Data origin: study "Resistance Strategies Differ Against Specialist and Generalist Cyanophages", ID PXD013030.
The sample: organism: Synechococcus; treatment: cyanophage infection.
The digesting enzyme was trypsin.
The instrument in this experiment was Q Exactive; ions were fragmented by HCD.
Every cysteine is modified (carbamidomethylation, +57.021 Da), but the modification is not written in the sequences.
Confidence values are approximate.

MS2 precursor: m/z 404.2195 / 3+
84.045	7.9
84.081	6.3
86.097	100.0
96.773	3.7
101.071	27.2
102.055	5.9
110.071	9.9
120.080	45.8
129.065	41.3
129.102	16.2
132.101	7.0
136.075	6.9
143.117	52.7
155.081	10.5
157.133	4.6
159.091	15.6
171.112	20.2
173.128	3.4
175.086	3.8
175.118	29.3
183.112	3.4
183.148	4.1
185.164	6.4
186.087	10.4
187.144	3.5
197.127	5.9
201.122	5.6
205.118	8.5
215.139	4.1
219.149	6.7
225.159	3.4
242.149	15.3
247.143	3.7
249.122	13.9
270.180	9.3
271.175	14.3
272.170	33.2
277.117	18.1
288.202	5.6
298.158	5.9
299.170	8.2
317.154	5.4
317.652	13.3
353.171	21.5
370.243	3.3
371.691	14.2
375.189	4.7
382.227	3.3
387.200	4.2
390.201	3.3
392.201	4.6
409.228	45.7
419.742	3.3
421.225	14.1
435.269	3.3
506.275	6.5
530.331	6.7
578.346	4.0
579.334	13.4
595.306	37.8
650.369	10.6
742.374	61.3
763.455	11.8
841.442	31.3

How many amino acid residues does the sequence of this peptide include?
11 residues in total.

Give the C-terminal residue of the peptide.
It is arginine (R).

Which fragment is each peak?
175.118 (y1) | 272.170 (y2) | 409.228 (y3) | 205.118 (y3^2) | 595.306 (y4) | 298.158 (y4^2) | 742.374 (y5) | 371.691 (y5^2) | 841.442 (y6) | 421.225 (y6^2) | 506.275 (y8^2) | 129.065 (b2) | 392.201 (y3-17) | 101.071 (a2) | 143.117 (int GL-28) | 171.112 (int GL) | 186.087 (int GAG) | 219.149 (int VF-28) | 242.149 (int AGL) | 247.143 (int VF) | 270.180 (int GLV) | 299.170 (int GAGL) | 86.097 (imm L/I) | 110.071 (imm H) | 120.080 (imm F) | 159.091 (imm W)

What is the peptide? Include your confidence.
#1 AGAGLVFWHPR [99%]

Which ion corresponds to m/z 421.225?
m/z 421.225 is due to y6^2, that is, the last 6 residues (VFWHPR), charge 2+.

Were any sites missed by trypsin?
The peptide contains none.